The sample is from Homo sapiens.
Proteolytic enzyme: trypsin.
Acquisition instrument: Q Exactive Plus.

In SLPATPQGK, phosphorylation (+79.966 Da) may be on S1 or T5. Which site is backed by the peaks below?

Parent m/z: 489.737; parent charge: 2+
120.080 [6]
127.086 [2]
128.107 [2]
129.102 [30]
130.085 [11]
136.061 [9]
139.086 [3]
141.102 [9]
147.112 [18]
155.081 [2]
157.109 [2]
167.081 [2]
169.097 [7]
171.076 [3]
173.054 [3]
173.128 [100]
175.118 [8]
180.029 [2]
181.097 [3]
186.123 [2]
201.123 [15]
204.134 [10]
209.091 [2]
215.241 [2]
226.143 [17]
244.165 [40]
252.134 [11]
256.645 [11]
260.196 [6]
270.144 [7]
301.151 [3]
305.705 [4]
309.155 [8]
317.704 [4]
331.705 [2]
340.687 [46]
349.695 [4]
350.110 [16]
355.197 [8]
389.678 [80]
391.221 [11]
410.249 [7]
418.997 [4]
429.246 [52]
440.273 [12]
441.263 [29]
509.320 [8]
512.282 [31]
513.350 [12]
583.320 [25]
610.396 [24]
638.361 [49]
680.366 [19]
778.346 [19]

With the modification at T5, the peptide reads SLPAT(+79.97)PQGK. Judged by b(2) at 201.123, y(7) 2+ at 389.678 and y(7) at 778.346, the fit is to T5 and not to S1.

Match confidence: 0.99
Fragment ions: y(1)-H2O (129.10) | y(1)-NH3 (130.09) | internal-PA-CO (141.10) | y(1) (147.11) | internal-PA (169.10) | a(2) (173.13) | y(2)-H2O (186.12) | b(2) (201.12) | y(2) (204.13) | y(5)-H3PO4 2+ (256.65) | y(7)-H3PO4 2+ (340.69) | internal-PAT(+79.97) (350.11) | y(7) 2+ (389.68) | y(4) (429.25) | y(5)-H3PO4 (512.28) | y(6)-H3PO4 (583.32) | y(7)-H3PO4 (680.37) | y(7) (778.35)